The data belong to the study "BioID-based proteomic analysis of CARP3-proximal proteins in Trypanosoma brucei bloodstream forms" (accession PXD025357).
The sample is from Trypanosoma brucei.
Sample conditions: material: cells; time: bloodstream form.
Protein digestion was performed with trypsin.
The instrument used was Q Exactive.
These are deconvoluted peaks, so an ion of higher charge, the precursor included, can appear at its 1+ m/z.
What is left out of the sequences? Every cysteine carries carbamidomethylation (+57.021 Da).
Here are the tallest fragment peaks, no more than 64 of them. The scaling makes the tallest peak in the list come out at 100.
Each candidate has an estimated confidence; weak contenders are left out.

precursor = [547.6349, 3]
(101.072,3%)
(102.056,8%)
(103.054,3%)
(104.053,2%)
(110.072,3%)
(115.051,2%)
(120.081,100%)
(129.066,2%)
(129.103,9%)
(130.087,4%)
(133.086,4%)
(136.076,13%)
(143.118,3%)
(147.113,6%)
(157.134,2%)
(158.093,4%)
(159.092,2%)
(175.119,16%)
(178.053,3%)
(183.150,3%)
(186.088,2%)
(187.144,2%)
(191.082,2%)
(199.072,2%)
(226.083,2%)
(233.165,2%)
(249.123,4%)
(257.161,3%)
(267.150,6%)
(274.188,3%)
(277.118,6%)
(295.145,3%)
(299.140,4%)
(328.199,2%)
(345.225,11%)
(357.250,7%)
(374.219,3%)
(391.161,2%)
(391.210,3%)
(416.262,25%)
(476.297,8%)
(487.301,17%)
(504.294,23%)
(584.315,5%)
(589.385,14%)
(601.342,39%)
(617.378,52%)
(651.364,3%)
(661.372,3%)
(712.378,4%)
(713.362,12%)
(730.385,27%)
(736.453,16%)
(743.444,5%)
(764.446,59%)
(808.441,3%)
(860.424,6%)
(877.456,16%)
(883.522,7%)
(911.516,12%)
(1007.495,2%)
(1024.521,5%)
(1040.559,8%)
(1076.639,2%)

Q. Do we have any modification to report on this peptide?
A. No, none to report.

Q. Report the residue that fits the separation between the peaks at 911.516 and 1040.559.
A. Taking the difference yields 129.043, in agreement with glutamate (E), residue mass 129.043.

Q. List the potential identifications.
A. RYAIIFFENAAAVR
Certainty: 99%

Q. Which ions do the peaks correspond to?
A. 102.056 imm(E), 120.081 imm(F), 136.076 imm(Y), 158.093 y1-NH3, 175.119 y1, 186.088 int NA, 249.123 int FE-CO, 257.161 y2-NH3, 267.150 int FF-CO, 274.188 y2, 277.118 int FE, 295.145 int FF, 328.199 y3-NH3, 345.225 y3, 391.161 int FEN, 391.210 b3, 416.262 y4, 476.297 a4, 487.301 y5, 504.294 b4, 584.315 y6-NH3, 589.385 a5, 601.342 y6, 617.378 b5, 661.372 y12(2+), 712.378 y7-H2O, 713.362 y7-NH3, 730.385 y7, 736.453 a6, 764.446 b6, 860.424 y8-NH3, 877.456 y8, 883.522 a7, 911.516 b7, 1007.495 y9-NH3, 1024.521 y9, 1040.559 b8

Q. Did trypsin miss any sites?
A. n = 1; after R1.

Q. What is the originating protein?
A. RNA-binding protein (Tb11.01.5590, Q382D5), residues 109 to 122; it is shared, with other genes numbering 1.

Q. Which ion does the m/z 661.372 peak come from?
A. The ion y12(2+) gives the peak at m/z 661.372; it corresponds to the last 12 residues (AIIFFENAAAVR), charge 2+.